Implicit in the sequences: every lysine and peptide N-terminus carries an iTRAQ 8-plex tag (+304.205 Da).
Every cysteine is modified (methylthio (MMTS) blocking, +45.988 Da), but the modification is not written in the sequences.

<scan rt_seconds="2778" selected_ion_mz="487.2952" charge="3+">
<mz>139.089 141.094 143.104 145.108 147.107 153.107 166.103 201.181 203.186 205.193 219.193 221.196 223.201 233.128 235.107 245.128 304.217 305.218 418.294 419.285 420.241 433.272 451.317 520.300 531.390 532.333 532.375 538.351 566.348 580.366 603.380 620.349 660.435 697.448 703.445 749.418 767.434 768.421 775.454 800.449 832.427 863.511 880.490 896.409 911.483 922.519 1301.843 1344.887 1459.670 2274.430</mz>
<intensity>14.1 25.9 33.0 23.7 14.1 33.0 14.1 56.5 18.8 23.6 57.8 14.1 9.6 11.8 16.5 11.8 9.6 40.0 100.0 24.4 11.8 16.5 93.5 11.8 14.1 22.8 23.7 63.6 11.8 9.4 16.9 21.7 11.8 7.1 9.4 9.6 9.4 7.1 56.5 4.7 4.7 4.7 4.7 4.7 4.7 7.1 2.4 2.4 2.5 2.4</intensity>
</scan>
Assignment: ILEDFSK, 99%
Modified residues: only the fixed ones | Chemical formula: C53[13C]14H110N14[15N]2O19 | Monoisotopic mass: 1458.8544 Da | Error: +6.4 ppm | Share of listed intensity explained: 35% | Protein match: Superkiller complex protein 2 (SKIC2, Q15477) | Location: 940-946 | Organism: Homo sapiens | Observed mass: 1458.864 Da | Order not fixed by the main ion series: none
Fragment annotation: {"418.294": "b1", "451.317": "y1", "531.390": "b2", "538.351": "y2", "660.435": "b3", "775.454": "b4", "800.449": "y4", "911.483": "y5-H2O", "922.519": "b5"}

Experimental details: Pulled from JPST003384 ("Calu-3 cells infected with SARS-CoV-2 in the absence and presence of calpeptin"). The sample is from Homo sapiens. Sample details: strain: Calu-3; material: cells. Proteolysis was carried out with trypsin. The mass spectrometer used for acquisition was TripleTOF 5600.